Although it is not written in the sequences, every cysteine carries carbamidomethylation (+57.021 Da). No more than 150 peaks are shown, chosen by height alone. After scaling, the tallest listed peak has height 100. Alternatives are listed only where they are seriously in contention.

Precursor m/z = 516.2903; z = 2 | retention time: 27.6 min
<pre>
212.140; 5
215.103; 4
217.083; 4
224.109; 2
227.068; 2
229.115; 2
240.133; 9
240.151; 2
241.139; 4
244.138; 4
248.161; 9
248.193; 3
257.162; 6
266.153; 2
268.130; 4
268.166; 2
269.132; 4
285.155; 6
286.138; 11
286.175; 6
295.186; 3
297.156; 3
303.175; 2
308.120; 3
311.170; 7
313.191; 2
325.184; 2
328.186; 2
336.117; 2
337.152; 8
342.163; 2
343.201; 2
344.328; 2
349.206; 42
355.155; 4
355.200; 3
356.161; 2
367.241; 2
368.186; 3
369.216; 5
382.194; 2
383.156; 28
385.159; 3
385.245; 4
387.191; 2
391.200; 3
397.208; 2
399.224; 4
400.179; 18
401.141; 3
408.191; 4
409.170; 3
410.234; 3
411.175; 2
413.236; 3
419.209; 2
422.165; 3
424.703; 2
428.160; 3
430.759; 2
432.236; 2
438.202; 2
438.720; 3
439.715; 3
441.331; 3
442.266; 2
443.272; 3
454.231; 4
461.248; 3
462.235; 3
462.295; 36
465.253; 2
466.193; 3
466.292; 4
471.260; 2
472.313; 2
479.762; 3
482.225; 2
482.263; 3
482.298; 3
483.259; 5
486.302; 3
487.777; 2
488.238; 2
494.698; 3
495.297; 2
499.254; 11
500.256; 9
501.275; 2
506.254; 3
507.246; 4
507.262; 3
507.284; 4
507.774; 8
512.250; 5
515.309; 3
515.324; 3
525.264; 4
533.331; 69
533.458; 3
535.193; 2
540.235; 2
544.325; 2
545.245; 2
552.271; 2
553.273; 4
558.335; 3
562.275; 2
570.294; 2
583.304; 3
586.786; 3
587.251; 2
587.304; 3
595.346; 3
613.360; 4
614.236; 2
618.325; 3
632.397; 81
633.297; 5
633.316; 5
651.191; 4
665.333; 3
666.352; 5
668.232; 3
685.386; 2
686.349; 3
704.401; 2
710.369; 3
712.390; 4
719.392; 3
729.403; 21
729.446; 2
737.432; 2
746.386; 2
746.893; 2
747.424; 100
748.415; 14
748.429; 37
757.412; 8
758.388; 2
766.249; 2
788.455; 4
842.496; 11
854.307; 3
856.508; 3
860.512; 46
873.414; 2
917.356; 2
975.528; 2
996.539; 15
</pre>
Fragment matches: 747.424 y7, 632.397 y6, 533.331 y5, 860.512 y8, 349.206 y3, 748.429 y7 iso1, 462.295 y4, 383.156 b4-NH3, 729.403 y7-H2O, 400.179 b4, 286.138 DVA internal, 499.254 b5, 842.496 y8-H2O, 248.161 y2, 507.774 precursor-NH3 2+, 286.175 AIT internal, 285.155 b3, 257.162 a3, 666.352 b7-NH3, 385.245 VAIT internal, 507.284 precursor-H2O 2+, 215.103 DV internal, 553.273 b6-NH3, 399.224 IDVA internal, 268.130 b3-NH3, 268.166 AIT-H2O internal, 430.759 y8 2+, 482.225 b5-NH3, 552.271 b6-H2O, 570.294 b6, 328.186 IDV internal, 487.777 y9 2+
What it could be:
1. GNIDVAITTK 0.99
Modified residues: none | Elemental formula: C44H78N12O16 | Theoretical neutral mass: 1030.5659 Da | Intensity explained: 60% | Cleavages seen: 8 of 9 | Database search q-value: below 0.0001 | From protein: Organic hydroperoxide resistance protein (CCNA_00963, A0A0H3C6V9) | Position in protein: 127-136 | Species: Caulobacter vibrioides | Neutral mass: 1030.566 Da | Order not shown by the fragments: T9-K10

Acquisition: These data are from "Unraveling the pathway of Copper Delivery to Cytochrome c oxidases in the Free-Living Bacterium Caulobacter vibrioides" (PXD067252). The material is from Caulobacter vibrioides NA1000. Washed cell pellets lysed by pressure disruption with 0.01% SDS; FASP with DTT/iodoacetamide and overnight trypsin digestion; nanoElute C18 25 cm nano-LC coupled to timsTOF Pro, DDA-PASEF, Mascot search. Recorded for this sample: strain: NA1000; material: whole cells. The peptides come from proteins digested with trypsin. The data come from timsTOF Pro.